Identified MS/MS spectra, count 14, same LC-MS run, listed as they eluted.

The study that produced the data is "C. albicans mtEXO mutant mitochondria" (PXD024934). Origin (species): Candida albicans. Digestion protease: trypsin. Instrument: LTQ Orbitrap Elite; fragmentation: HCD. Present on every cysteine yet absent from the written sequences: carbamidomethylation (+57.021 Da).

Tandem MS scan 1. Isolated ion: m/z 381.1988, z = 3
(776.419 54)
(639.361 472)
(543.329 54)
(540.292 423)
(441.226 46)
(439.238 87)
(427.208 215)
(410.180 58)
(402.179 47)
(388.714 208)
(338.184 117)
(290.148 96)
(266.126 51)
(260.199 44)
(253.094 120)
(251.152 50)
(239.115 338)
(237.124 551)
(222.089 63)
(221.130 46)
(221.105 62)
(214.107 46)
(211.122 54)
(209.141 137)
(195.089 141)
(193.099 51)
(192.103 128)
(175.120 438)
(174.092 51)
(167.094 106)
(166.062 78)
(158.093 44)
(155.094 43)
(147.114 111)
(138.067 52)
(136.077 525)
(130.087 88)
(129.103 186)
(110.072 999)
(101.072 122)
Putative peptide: TYTHVIHDR
Probability correct: 99%
Calculated monoisotopic mass: 1140.5676 Da | Precursor error: +6.1 ppm | Order taken from the database: T1-Y2
Peak assignments: 110.07 is immonium H, 136.08 is immonium Y, 158.09 is y1-NH3, 175.12 is y1, 211.12 is int(TH-CO), 214.11 is y3^2, 221.11 is int(TH-H2O), 237.12 is a2, 239.12 is int(TH), 251.15 is int(IH), 253.09 is int(HD), 290.15 is y2, 338.18 is int(THV), 388.71 is y6^2, 402.18 is int(YTH), 410.18 is y3-NH3, 427.21 is y3, 439.24 is y7^2, 540.29 is y4, 639.36 is y5, 776.42 is y6

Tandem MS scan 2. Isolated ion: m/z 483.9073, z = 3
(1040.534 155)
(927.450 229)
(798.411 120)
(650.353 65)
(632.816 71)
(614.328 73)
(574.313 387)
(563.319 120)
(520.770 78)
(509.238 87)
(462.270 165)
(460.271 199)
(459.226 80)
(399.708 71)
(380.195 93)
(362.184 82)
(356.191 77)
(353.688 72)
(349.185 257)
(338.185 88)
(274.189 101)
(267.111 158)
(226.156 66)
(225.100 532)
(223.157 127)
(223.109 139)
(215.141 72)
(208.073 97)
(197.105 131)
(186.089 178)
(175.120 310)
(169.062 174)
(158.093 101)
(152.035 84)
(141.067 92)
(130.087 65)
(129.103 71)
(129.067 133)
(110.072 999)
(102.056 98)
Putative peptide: GQSHIESHNWVR
Probability correct: 99%
Calculated monoisotopic mass: 1448.6909 Da | Precursor error: +6.3 ppm | Order taken from the database: G1-Q2, S3-H4
Peak assignments: 102.06 is immonium E, 110.07 is immonium H, 158.09 is a2, 169.06 is b2-NH3, 175.12 is y1, 186.09 is b2, 197.11 is int(SH-CO), 225.10 is int(SH), 274.19 is y2, 338.19 is int(SHI), 356.19 is y5^2, 362.18 is int(HIE-H2O), 380.20 is int(HIE), 399.71 is y6^2, 460.27 is y3, 520.77 is y8^2, 574.31 is y4, 632.82 is y10^2, 798.41 is y6, 927.45 is y7, 1040.53 is y8

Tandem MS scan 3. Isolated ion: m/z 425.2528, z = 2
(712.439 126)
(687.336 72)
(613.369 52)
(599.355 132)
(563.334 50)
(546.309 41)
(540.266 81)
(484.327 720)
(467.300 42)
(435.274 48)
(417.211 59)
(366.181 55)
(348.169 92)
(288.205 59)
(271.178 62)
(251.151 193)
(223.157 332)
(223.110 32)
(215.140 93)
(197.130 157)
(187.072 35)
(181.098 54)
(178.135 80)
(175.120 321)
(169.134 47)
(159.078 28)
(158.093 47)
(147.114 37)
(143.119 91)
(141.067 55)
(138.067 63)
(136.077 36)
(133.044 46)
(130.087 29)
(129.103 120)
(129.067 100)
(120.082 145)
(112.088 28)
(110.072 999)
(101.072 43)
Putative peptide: HLDPVLR
Probability correct: 99%
Calculated monoisotopic mass: 848.4868 Da | Precursor error: +5.0 ppm | Order taken from the database: P4-V5
Peak assignments: 110.07 is immonium H, 112.09 is immonium R-NH3, 158.09 is y1-NH3, 169.13 is int(PV-CO), 175.12 is y1, 197.13 is int(PV), 223.16 is a2, 251.15 is b2, 271.18 is y2-NH3, 288.21 is y2, 348.17 is b3-H2O, 366.18 is b3, 467.30 is y4-NH3, 484.33 is y4, 599.36 is y5, 712.44 is y6

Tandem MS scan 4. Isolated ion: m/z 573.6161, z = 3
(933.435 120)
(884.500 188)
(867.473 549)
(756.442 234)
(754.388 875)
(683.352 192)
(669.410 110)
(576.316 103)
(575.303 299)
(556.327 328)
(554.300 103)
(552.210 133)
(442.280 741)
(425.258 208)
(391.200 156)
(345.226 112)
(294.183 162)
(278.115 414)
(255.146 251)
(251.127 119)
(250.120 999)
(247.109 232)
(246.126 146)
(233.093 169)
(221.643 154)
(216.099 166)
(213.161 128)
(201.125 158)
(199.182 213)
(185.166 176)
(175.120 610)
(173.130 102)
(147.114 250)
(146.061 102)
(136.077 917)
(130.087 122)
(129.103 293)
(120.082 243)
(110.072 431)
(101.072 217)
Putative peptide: QYYDHQQSLNPGIR
Probability correct: 99%
Calculated monoisotopic mass: 1717.8172 Da | Precursor error: +5.4 ppm | Order taken from the database: Q1-Q6, G12-I13
Peak assignments: 101.07 is a1, 110.07 is immonium H, 136.08 is immonium Y, 173.13 is int(SL-CO), 175.12 is y1, 201.13 is int(SL), 216.10 is int(QS), 221.64 is y4^2, 345.23 is y3, 425.26 is y4-NH3, 442.28 is y4, 552.21 is b4-H2O, 556.33 is y5, 669.41 is y6, 756.44 is y7, 867.47 is y8-NH3, 884.50 is y8

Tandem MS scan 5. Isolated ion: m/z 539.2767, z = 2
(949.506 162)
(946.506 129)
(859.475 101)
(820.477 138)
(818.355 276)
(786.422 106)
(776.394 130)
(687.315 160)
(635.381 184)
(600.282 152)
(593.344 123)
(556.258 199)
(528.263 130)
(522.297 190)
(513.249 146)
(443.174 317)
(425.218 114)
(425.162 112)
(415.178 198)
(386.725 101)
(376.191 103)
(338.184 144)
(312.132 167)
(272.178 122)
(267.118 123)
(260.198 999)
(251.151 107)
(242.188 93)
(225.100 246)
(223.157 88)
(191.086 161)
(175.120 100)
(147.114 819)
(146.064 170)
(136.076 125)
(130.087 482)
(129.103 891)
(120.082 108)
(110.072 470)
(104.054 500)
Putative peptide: MSSHIFDLK
Probability correct: 99%
Calculated monoisotopic mass: 1076.5325 Da | Precursor error: +5.9 ppm | Order taken from the database: F6-D7
Peak assignments: 104.05 is immonium M, 110.07 is immonium H, 120.08 is immonium F, 129.10 is y1-H2O, 130.09 is y1-NH3, 147.11 is y1, 191.09 is a2, 223.16 is int(HI-CO), 225.10 is int(SH), 242.19 is y2-H2O, 251.15 is int(HI), 260.20 is y2, 312.13 is int(SSH), 338.18 is int(SHI), 376.19 is int(IFD), 386.73 is y6^2, 415.18 is a4, 425.16 is b4-H2O, 425.22 is int(SSHI), 443.17 is b4, 513.25 is int(HIFD), 522.30 is y4, 528.26 is a5, 556.26 is b5, 635.38 is y5, 818.36 is b7, 859.48 is y7, 946.51 is y8

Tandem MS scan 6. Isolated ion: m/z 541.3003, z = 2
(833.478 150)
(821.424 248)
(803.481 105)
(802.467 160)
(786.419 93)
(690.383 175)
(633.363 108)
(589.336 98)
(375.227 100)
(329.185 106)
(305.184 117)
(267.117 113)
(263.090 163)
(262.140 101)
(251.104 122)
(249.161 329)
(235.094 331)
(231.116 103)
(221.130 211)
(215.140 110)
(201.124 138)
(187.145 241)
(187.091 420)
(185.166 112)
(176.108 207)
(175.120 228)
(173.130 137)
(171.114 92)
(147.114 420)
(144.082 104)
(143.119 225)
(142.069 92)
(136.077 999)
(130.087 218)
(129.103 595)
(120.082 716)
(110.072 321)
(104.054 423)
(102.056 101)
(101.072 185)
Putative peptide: FTSLSQITGK
Probability correct: 90%
Calculated monoisotopic mass: 1080.5815 Da | Precursor error: +4.2 ppm | Order taken from the database: F1-T2, S3-L4, S5-I7, T8-G9
Peak assignments: 101.07 is immonium Q, 120.08 is immonium F, 129.10 is y1-H2O, 130.09 is y1-NH3, 147.11 is y1, 221.13 is a2, 231.12 is b2-H2O, 305.18 is y3, 633.36 is y6, 833.48 is y8

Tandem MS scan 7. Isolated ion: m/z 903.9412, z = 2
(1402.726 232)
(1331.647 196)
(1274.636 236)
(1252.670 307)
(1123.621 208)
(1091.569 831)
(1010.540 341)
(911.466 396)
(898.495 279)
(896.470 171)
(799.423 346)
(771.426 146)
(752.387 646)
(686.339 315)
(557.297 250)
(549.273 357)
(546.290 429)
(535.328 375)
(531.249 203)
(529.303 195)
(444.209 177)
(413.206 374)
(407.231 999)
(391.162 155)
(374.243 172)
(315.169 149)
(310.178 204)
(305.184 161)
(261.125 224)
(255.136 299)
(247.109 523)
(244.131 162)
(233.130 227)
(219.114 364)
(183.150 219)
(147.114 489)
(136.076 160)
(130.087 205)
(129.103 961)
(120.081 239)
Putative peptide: STDPLSDPRPSWYGTK
Probability correct: 90%
Calculated monoisotopic mass: 1805.8584 Da | Precursor error: +5.2 ppm | Order taken from the database: S1-D3, P4-D7, P8-Y13, G14-T15
Peak assignments: 129.10 is y1-H2O, 130.09 is y1-NH3, 136.08 is immonium Y, 147.11 is y1, 305.18 is y3, 413.21 is int(DPLS), 546.29 is y9^2, 752.39 is y13^2, 1091.57 is y9

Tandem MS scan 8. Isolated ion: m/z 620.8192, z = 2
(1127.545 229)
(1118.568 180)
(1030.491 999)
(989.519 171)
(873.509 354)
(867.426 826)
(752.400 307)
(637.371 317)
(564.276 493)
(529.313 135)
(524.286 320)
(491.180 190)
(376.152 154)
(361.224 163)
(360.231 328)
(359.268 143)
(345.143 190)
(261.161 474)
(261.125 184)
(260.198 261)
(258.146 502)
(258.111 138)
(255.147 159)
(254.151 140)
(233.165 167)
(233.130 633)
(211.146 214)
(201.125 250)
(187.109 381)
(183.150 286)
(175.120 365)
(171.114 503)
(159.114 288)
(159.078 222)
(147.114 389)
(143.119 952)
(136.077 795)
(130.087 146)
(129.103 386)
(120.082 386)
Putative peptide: LPYDDIYSVR
Probability correct: 99%
Calculated monoisotopic mass: 1239.6136 Da | Precursor error: +8.3 ppm | Order taken from the database: S8-V9
Peak assignments: 136.08 is immonium Y, 175.12 is y1, 183.15 is a2, 211.15 is b2, 361.22 is y3, 376.15 is int(PYD), 491.18 is int(PYDD), 524.29 is y4, 564.28 is y9^2, 637.37 is y5, 752.40 is y6, 867.43 is y7, 1030.49 is y8, 1127.55 is y9

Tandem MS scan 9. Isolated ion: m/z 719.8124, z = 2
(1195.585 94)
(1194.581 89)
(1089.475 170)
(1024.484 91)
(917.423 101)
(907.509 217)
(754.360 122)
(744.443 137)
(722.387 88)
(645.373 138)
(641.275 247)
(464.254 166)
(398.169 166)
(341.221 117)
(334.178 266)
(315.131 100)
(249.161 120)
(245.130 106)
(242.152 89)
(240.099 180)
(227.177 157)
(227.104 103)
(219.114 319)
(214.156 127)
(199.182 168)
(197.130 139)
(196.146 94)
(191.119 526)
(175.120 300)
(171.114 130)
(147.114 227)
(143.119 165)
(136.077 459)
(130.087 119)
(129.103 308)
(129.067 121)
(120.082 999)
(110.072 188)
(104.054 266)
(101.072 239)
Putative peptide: AFMGDYLGCNYK
Probability correct: 99%
Calculated monoisotopic mass: 1437.6057 Da | Precursor error: +3.2 ppm | Order taken from the database: A1-F2, G4-D5, G8-Y11
Peak assignments: 104.05 is immonium M, 120.08 is immonium F, 129.10 is y1-H2O, 130.09 is y1-NH3, 136.08 is immonium Y, 143.12 is int(LG-CO), 147.11 is y1, 171.11 is int(LG), 191.12 is a2, 219.11 is b2, 334.18 is int(YLG), 641.28 is y5, 754.36 is y6, 917.42 is y7, 1089.48 is y9

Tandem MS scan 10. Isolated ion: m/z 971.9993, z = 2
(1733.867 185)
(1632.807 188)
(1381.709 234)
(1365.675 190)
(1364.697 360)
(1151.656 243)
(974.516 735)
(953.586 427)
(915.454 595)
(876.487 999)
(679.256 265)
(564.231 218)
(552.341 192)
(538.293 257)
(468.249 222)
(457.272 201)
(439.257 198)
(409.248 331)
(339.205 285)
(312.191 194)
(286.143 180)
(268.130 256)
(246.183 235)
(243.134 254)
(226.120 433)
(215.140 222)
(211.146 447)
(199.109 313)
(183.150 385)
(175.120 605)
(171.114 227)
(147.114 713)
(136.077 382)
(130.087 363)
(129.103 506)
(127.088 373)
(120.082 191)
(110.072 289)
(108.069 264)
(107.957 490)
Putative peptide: IPTSYDDFKPQIEYVK
Probability correct: 99%
Calculated monoisotopic mass: 1941.9724 Da | Precursor error: +6.0 ppm | Order taken from the database: S4-Y5, F8-K9, P10-I12
Peak assignments: 120.08 is immonium F, 129.10 is y1-H2O, 130.09 is y1-NH3, 136.08 is immonium Y, 147.11 is y1, 171.11 is int(PT-CO), 183.15 is a2, 199.11 is int(PT), 211.15 is b2, 215.14 is int(IE-CO), 226.12 is int(PQ), 243.13 is int(IE), 246.18 is y2, 268.13 is int(PTS-H2O), 286.14 is int(PTS), 312.19 is b3, 339.21 is int(PQI), 409.25 is y3, 468.25 is int(PQIE), 538.29 is y4, 564.23 is int(PTSYD), 876.49 is y7, 915.45 is y15^2, 1151.66 is y9, 1381.71 is y11

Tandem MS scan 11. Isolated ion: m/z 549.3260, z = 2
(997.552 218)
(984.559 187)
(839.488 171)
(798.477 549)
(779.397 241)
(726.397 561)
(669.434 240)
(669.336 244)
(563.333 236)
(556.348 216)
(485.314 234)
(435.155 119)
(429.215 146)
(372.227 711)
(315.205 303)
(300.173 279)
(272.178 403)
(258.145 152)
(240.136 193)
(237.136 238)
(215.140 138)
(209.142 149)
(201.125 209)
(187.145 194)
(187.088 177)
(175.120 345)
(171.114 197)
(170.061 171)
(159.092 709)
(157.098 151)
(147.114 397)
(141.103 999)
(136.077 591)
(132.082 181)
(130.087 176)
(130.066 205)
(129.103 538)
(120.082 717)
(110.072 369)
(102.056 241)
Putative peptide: IWELAIGPAK
Probability correct: 99%
Calculated monoisotopic mass: 1096.6281 Da | Precursor error: +8.5 ppm | Order taken from the database: P8-A9
Peak assignments: 102.06 is immonium E, 129.10 is y1-H2O, 130.09 is y1-NH3, 147.11 is y1, 159.09 is immonium W, 201.13 is y2-NH3, 272.18 is a2, 300.17 is b2, 315.21 is y3, 372.23 is y4, 429.22 is b3, 485.31 is y5, 556.35 is y6, 669.43 is y7, 798.48 is y8, 984.56 is y9
Likely interfering peptide: VGTLYQFLR, 2+, precursor 548.81. Ions: 157.10 is b2, 175.12 is y1, 258.15 is b3, 563.33 is y4, 726.40 is y5, 839.49 is y6, 997.55 is y8

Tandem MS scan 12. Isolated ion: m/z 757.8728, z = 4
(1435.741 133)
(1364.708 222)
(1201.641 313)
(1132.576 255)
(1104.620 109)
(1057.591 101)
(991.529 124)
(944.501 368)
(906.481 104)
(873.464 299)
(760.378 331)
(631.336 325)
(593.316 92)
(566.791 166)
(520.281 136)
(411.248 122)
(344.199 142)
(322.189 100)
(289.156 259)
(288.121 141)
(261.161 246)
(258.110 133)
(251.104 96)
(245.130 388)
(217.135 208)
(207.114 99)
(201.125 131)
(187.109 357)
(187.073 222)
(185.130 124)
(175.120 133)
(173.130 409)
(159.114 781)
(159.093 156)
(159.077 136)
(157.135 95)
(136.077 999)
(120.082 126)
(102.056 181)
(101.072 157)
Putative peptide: SVETGEGIDYATGEALAYGSLALEGYHVR
Probability correct: 90%
Calculated monoisotopic mass: 3027.4462 Da | Precursor error: +5.3 ppm | Order taken from the database: S1-V2, E3-L16, G19-S20, G25-Y26, H27-V28
Peak assignments: 102.06 is immonium E, 136.08 is immonium Y, 157.14 is int(AL-CO), 159.08 is int(TG), 159.11 is a2, 173.13 is int(SL-CO), 175.12 is y1, 185.13 is int(AL), 187.07 is int(GE), 187.11 is b2, 201.13 is int(SL), 258.11 is int(GEA), 288.12 is int(ETG), 411.25 is y3, 631.34 is y5, 760.38 is y6, 873.46 is y7, 944.50 is y8, 1057.59 is y9, 1201.64 is y11, 1364.71 is y12, 1435.74 is y13

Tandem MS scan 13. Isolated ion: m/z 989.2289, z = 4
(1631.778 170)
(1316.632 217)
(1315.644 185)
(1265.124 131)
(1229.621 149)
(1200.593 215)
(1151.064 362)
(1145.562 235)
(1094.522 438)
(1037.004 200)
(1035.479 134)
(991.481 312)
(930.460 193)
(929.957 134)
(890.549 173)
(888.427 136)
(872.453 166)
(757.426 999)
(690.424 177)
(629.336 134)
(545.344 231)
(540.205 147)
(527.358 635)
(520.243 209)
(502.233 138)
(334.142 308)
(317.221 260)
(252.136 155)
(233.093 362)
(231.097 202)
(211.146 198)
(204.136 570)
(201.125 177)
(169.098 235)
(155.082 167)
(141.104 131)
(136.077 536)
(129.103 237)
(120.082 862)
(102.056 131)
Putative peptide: YSTPAPGFGPTTFTEVLDDVNITWDKNDDPDRLEK
Probability correct: 90%
Calculated monoisotopic mass: 3952.8643 Da | Precursor error: +5.6 ppm | Order taken from the database: Y1-A5, P6-F13, D19-V20, N21-I22, T23-D25, K26-D28, P30-D31, R32-K35
Peak assignments: 102.06 is immonium E, 120.08 is immonium F, 129.10 is y1-H2O, 136.08 is immonium Y, 141.10 is int(PA-CO), 155.08 is int(PG), 169.10 is int(PA), 231.10 is int(TE), 233.09 is b2-H2O, 334.14 is b3-H2O, 502.23 is b5-H2O, 520.24 is b5, 545.34 is y4, 757.43 is y6, 872.45 is y7, 929.96 is y15^2, 930.46 is y15^2+i, 1037.00 is y17^2, 1094.52 is y18^2, 1145.56 is y30^3, 1151.06 is y19^2, 1200.59 is y20^2, 1229.62 is y10, 1265.12 is y21^2, 1315.64 is y22^2, 1631.78 is y13

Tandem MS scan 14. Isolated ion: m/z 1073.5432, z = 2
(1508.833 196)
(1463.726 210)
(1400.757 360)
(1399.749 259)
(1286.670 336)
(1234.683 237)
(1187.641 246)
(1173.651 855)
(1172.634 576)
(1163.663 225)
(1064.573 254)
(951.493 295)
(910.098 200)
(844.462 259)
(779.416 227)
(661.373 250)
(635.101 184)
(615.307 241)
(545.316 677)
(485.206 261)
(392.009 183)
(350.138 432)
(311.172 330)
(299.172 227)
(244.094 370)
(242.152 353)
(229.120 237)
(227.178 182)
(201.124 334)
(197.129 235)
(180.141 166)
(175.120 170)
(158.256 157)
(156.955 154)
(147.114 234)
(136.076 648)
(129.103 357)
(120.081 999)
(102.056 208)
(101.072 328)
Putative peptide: FSDYVNWAVITASFPLGMK
Probability correct: 90%
Calculated monoisotopic mass: 2145.0605 Da | Precursor error: +5.3 ppm | Order taken from the database: F1-D3, Y4-W7, T11-A12, S13-F14, P15-M18
Peak assignments: 120.08 is immonium F, 129.10 is y1-H2O, 136.08 is immonium Y, 147.11 is y1, 350.14 is b3, 545.32 is y5, 779.42 is y7, 951.49 is y9, 1064.57 is y10, 1163.66 is y11, 1234.68 is y12